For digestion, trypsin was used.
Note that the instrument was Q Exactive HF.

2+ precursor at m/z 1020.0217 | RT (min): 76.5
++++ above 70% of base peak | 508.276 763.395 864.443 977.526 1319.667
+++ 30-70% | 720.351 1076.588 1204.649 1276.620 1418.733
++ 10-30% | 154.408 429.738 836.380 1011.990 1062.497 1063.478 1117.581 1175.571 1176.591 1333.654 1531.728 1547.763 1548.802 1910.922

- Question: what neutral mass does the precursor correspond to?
  The value is 2038.029 Da, the product of (m/z − 1.00728) and 2.

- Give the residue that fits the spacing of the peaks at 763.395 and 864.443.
  They sit 101.048 apart, and that matches threonine (T) (residue mass 101.048).

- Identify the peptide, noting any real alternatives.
  KAYEEVDQVLTGPTPTYK
ID confidence: very high
Lower-ranked matches: none close

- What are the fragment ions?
  y4 508.276
y7 763.395
y9 977.526
y8 864.443
y12 1319.667
y11 1204.649
y13 1418.733
y10 1076.588
b6 720.351
b11 1276.620
b9 1062.497
b14 1531.728
y14 1547.763
b10 1175.571
b12 1333.654
y17 1910.922

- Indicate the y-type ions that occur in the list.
  y4, y7, y8, y9, y10, y11, y12, y13, y14 and y17.